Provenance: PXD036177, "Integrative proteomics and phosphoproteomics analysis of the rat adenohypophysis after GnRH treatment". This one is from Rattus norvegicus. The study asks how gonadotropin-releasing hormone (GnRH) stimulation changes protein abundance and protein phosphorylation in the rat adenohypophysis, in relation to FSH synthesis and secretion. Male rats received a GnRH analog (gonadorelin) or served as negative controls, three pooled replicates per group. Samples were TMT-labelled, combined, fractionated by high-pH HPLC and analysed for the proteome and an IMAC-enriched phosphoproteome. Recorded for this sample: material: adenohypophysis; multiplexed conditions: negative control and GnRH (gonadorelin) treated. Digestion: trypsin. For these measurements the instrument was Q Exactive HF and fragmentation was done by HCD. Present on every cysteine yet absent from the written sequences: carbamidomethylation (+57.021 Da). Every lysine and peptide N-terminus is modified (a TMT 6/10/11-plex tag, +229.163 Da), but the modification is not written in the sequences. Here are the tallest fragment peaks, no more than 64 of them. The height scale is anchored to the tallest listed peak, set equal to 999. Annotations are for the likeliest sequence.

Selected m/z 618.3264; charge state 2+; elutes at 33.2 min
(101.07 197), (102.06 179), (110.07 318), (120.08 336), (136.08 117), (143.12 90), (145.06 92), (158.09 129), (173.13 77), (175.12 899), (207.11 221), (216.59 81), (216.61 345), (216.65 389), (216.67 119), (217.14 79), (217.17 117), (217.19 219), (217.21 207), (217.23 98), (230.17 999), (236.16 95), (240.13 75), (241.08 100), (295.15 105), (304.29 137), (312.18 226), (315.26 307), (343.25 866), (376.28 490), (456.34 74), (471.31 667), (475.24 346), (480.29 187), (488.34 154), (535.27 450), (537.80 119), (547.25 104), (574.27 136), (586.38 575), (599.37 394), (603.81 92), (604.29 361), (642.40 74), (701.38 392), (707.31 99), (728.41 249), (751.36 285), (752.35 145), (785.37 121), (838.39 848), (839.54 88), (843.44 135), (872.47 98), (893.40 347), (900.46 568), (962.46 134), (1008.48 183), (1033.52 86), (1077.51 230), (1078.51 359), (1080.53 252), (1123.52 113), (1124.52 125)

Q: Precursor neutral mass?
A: The expression (m/z − 1.00728) × 2 evaluates to 1234.638 Da.

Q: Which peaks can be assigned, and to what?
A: 230.17 intact tag | 175.12 y1+ | 343.25 b1+ | 535.27 y4+ | 701.38 b4+ | 893.40 y7+ | 315.26 a1+ | 962.46 b6+ | 158.09 y1-NH3+ | 707.31 y6+

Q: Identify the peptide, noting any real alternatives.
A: IWGDCTVR
How sure: 99%
Further peaks fit a co-eluting peptide: LQQEDGISFEYHR/3 at m/z 617.65, with 312.18 y2+ | 471.31 b2+ | 475.24 y3+ | 599.37 b3+ | 604.29 y4+ | 728.41 b4+ | 838.39 y6+ | 843.44 b5+ | 900.46 b6+ | 1008.48 y8+ | 1123.52 y9+